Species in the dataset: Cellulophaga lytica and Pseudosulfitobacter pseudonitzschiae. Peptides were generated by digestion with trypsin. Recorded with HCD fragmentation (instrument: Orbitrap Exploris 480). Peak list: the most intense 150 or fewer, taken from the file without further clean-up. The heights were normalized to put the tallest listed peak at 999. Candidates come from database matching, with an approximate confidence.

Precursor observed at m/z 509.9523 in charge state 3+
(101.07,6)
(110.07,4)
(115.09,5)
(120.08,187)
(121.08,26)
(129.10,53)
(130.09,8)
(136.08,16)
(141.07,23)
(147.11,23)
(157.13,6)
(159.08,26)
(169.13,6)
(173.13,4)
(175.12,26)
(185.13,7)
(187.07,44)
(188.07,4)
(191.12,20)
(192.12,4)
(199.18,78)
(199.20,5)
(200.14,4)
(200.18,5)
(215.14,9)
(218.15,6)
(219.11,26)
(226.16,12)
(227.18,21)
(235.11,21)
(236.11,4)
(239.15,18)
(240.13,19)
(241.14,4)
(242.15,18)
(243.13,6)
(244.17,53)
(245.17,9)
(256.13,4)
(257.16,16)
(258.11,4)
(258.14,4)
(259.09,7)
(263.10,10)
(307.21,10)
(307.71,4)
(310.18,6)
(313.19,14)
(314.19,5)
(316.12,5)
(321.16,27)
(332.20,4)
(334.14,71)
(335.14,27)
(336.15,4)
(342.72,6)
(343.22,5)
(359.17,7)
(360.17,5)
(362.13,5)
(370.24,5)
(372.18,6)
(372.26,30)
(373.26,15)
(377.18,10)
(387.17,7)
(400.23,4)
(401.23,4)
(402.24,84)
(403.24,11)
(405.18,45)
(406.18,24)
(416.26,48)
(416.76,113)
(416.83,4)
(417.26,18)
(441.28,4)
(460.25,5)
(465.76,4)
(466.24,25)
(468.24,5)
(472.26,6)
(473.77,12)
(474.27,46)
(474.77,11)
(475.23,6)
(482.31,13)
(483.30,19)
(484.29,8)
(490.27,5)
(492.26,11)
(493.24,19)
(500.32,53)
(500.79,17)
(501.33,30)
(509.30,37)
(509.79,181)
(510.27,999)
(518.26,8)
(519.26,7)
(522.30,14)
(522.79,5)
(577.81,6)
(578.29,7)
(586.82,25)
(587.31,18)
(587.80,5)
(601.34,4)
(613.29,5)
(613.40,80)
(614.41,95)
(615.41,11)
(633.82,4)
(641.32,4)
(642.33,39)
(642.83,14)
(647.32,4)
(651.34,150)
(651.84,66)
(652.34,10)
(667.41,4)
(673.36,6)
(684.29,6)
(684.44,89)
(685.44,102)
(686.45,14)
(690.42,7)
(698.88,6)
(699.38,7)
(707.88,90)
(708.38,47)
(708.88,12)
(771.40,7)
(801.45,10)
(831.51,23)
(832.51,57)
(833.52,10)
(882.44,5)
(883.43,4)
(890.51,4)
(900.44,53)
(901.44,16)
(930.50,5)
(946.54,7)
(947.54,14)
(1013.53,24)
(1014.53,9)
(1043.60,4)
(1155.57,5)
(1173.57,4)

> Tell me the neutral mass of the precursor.
1526.835 Da, which is the difference m/z − 1.00728 multiplied by 3.

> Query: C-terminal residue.
Lysine, written K.

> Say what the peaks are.
651.34	y11^2+
707.88	y12^2+
402.24	y4
199.18	a2
651.84	y11^2+ isotope
129.10	y1-H2O
708.38	y12^2+ isotope
642.33	y11-H2O^2+
586.82	y10^2+
147.11	y1
227.18	b2
522.30	y9^2+
642.83	y11-H2O^2+ isotope
708.88	y12^2+ 2nd isotope
403.24	y4 isotope
652.34	y11^2+ 2nd isotope
801.45	y7
130.09	y1-NH3
699.38	y12-NH3^2+
472.26	y12^3+
372.18	internal-IEE
577.81	y10-H2O^2+
673.36	y6
698.88	y12-H2O^2+
218.15	y2
930.50	y8
200.18	a2 isotope
400.23	internal-KRD
401.23	y7^2+
1043.60	y9
256.13	internal-PSA
200.14	y2-H2O
465.76	y8^2+

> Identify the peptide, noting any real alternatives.
IIEELEKRDPSAK
ID confidence: 99%
Likely co-fragmented peptide: ADFAIQKPK, 2+, precursor 509.29. Ions: b2 187.07, y2 244.17, b3 334.14, y3 372.26, b4 405.18, y4 500.32, b5 518.26, y5 613.40, y6 684.44, y7 831.51, y8 946.54